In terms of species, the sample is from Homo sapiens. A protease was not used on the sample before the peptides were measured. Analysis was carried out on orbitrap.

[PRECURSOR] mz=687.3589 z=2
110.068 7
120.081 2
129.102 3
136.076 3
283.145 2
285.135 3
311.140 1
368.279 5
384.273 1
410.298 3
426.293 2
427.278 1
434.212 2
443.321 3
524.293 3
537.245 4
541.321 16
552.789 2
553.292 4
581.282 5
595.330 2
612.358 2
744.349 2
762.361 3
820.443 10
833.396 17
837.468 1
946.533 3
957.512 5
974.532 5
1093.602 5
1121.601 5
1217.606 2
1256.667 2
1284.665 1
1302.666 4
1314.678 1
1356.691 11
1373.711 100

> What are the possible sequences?
RLRDAPQHFYA [very high]

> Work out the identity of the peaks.
y4 at 537.245, y6 at 762.361, y7 at 833.396, y10 at 1217.606, b3 at 426.293, b4 at 541.321, b5 at 612.358, b7 at 837.468, b8 at 974.532, b9 at 1121.601, b10 at 1284.665, b4-NH3 at 524.293, b5-NH3 at 595.330, b7-NH3 at 820.443, b8-NH3 at 957.512, b9-NH3++ at 552.789, a8 at 946.533, a9 at 1093.602, a10 at 1256.667, precursor at 1373.711, internal APQH at 434.212, imm. F at 120.081, imm. Y at 136.076

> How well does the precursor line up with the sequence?
Calc. m/z 687.3573, error +2.3 ppm.

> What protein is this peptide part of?
GPI ethanolamine phosphate transferase 3, catalytic subunit (PIGO, Q8TEQ8), residues 997 to 1007.

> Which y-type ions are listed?
y4, y6, y7 and y10.

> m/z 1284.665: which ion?
Identity of m/z 1284.665: b10 - the first 10 residues (RLRDAPQHFY), charge 1+.